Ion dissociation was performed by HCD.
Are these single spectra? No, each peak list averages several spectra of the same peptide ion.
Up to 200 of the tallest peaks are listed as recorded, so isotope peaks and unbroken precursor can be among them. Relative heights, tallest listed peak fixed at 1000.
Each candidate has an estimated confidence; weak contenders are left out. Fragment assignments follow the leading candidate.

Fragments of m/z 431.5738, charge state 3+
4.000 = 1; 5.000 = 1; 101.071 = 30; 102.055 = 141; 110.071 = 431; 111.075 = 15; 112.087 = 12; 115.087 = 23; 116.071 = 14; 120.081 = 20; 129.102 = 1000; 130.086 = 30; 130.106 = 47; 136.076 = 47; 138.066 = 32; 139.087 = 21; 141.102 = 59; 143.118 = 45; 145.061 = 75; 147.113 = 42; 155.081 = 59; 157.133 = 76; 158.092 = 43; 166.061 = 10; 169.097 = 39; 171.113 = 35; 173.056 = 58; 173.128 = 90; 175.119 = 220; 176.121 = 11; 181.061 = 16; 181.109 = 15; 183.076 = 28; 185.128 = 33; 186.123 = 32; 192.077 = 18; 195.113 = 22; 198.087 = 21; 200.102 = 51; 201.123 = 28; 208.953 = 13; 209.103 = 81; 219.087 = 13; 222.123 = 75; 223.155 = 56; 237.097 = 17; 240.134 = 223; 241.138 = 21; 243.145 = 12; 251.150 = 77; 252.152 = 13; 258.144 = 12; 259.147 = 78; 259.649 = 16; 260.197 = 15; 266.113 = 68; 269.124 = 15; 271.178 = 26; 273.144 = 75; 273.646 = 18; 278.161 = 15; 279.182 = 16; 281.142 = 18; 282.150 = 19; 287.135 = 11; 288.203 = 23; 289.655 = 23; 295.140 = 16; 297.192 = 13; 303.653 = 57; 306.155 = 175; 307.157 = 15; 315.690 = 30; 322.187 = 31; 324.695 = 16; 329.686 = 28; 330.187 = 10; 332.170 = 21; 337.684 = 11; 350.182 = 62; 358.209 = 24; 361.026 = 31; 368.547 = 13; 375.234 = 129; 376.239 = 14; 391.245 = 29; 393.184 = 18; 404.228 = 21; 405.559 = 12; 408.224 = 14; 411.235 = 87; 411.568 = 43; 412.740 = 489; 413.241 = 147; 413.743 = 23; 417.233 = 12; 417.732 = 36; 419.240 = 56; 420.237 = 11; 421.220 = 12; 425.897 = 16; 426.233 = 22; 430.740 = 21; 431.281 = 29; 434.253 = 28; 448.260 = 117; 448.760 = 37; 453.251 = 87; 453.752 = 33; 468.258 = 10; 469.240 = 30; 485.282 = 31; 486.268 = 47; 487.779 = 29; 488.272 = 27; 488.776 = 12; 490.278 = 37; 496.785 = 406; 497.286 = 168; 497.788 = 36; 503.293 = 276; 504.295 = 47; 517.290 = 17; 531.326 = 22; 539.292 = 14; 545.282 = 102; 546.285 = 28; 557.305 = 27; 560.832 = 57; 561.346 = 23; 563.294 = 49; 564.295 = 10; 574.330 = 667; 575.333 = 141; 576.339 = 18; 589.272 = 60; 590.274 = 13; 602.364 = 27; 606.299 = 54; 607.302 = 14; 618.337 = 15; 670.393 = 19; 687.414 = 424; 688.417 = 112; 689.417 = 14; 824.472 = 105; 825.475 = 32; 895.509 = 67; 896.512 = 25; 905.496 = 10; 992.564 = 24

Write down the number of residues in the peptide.
11 residues long.

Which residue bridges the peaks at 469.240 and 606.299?
Delta = 137.059; match: histidine (H) (residue mass 137.059).

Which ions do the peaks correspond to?
immonium Q: 101.071
immonium E: 102.055
immonium H: 110.071
immonium H isotope: 111.075
immonium R-17: 112.087
internal PA-28: 141.102
a1: 145.061
internal LA-28: 157.133
y1-17: 158.092
internal PA: 169.097
b1: 173.056
internal SI-28: 173.128
y1: 175.119
y1 isotope: 176.121
internal AH-28: 181.109
internal LA: 185.128
internal AQ: 200.102
internal SI: 201.123
internal AH: 209.103
internal HL-28: 223.155
y4-18(2+): 243.145
internal HL: 251.150
internal HL isotope: 252.152
internal AQS-18: 269.124
y2-17: 271.178
internal AQS: 287.135
y2: 288.203
b5-17(2+): 295.140
internal KPA: 297.192
b5(2+): 303.653
internal PAH: 306.155
internal PAH isotope: 307.157
internal AHL: 322.187
y3-17: 358.209
y3: 375.234
y3 isotope: 376.239
y7-17(2+): 404.228
y7(2+): 412.740
y7(2+) isotope: 413.241
y7(2+) 2nd isotope: 413.743
internal PAHL: 419.240
internal PAHL isotope: 420.237
precursor-17(3+): 425.897
precursor-17(3+) isotope: 426.233
internal KPAH: 434.253
y8(2+): 448.260
y8(2+) isotope: 448.760
b4: 469.240
y4-18: 485.282
y4-17: 486.268
y9-18(2+): 487.779
y9-17(2+): 488.272
y9-17(2+) isotope: 488.776
internal PAHLA: 490.278
y9(2+): 496.785
y9(2+) isotope: 497.286
y9(2+) 2nd isotope: 497.788
y4: 503.293
y4 isotope: 504.295
y5-17: 557.305
y10(2+): 560.832
y5: 574.330
y5 isotope: 575.333
y5 2nd isotope: 576.339
b5-17: 589.272
b5-17 isotope: 590.274
b5: 606.299
b5 isotope: 607.302
internal PAHLAQ: 618.337
y6-17: 670.393
y6: 687.414
y6 isotope: 688.417
y6 2nd isotope: 689.417
y7: 824.472
y7 isotope: 825.475
y8: 895.509
y8 isotope: 896.512
y9: 992.564

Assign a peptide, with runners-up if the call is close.
(+43.01)-EKPAHLAQSIR, 0.85; else EK(+43.01)PAHLAQSIR, 0.15
Too few site-determining ions to place the modification firmly.

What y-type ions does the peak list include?
y1, y2, y3, y4, y5, y6, y7, y8, y9 and y10.

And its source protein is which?
Putative glucose-6-phosphate 1-epimerase (yeaD, P39173), residues 280 to 290.

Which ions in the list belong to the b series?
b1, b4 and b5.

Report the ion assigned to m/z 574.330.
m/z: 574.330 | Ion: y5 | Description: the last 5 residues (AQSIR), charge 1+